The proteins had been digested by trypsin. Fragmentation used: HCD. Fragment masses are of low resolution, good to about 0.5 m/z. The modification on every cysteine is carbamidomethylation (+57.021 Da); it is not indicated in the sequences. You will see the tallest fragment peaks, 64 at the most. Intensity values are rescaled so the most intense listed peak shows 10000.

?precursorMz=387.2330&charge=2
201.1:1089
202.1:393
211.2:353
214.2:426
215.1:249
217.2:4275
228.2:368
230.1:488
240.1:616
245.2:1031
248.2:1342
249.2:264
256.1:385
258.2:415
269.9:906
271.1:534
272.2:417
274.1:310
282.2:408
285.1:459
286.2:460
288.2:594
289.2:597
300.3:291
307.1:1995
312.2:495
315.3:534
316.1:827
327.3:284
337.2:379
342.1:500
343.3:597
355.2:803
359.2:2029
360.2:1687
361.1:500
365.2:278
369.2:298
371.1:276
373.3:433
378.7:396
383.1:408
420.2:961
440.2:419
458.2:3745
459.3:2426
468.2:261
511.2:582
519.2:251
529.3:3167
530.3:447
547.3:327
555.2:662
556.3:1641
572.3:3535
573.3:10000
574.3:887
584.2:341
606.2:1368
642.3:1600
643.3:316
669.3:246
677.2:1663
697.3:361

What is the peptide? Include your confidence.
MLAPLTK (0.95)

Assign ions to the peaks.
248.2 → y(2)
458.2 → y(4)
529.3 → y(5)
642.3 → y(6)
245.2 → b(2)
316.1 → b(3)
440.2 → y(4)-H2O
217.2 → a(2)
288.2 → a(3)
530.3 → y(5) iso1
643.3 → y(6) iso1

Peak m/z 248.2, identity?
The ion y(2) gives the peak at m/z 248.2; it corresponds to the last 2 residues (TK), charge 1+.

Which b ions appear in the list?
b2 and b3.

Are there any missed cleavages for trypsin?
No, none.